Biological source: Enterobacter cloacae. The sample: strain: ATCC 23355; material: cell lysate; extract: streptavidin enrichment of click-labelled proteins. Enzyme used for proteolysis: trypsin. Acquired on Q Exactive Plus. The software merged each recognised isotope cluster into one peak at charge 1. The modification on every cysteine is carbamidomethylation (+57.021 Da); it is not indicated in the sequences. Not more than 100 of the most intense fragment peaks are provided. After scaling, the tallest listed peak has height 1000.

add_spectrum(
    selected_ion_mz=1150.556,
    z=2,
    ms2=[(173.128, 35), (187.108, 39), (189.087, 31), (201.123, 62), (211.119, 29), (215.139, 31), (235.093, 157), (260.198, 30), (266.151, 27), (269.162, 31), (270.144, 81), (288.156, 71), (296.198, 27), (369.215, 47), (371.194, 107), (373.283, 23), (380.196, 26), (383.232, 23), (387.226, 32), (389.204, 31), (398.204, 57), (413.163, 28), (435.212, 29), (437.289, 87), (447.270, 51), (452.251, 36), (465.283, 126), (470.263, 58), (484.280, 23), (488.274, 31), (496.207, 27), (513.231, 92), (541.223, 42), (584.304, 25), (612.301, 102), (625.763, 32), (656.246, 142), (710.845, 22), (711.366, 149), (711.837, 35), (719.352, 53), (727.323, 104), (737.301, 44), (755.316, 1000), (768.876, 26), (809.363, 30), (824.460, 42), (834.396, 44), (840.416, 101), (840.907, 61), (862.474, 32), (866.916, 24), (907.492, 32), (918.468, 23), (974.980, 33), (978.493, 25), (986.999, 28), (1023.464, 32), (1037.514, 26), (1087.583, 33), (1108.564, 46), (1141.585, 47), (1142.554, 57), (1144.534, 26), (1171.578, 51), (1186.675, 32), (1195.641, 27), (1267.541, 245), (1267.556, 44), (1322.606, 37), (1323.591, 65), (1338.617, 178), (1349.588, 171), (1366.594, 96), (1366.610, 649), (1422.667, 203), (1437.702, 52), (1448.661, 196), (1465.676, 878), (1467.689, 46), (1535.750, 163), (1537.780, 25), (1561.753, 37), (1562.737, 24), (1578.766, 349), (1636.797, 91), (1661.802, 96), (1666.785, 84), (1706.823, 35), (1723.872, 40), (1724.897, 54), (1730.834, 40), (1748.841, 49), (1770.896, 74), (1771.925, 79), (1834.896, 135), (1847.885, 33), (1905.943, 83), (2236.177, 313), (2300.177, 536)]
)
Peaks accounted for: 173.128 (internal VT-CO); 187.108 (internal SV); 189.087 (internal TS); 201.123 (internal VT); 215.139 (internal IT); 235.093 (y(2)); 269.162 (internal PK[Carbamyl]); 270.144 (internal TSV-H2O); 288.156 (internal TSV); 380.196 (internal PK[Carbamyl]E-H2O); 387.226 (internal SVTV); 389.204 (internal TSVT); 398.204 (internal PK[Carbamyl]E); 413.163 (b(4)); 435.212 (y(4)); 513.231 (internal PK[Carbamyl]ED); 541.223 (b(5)); 612.301 (internal PK[Carbamyl]EDV); 625.763 (b(11)-NH3(2+)); 656.246 (b(6)); 711.366 (internal PK[Carbamyl]EDVV); 727.323 (a(7)); 737.301 (b(7)-H2O); 755.316 (b(7)); 840.416 (b(15)(2+)); 974.980 (b(18)-H2O(2+)); 1023.464 (b(9)); 1267.541 (b(11)); 1338.617 (a(12)); 1349.588 (b(12)-NH3); 1366.610 (b(12)); 1448.661 (b(13)-NH3); 1465.676 (b(13)); 1561.753 (b(14)-NH3); 1578.766 (b(14)); 1661.802 (b(15)-H2O); 1748.841 (b(16)-H2O); 1847.885 (b(17)-H2O)
Ranked matches:
* SGMHQDVPK[Carbamyl]EDVVITSVTVSE, 90%
Modified residues: carbamylation on K9
Elemental formula: C96H158N26O37S
Calculated monoisotopic mass: 2299.1002 Da
Share of listed intensity explained: 58%
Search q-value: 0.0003
Neutral mass: 2299.097 Da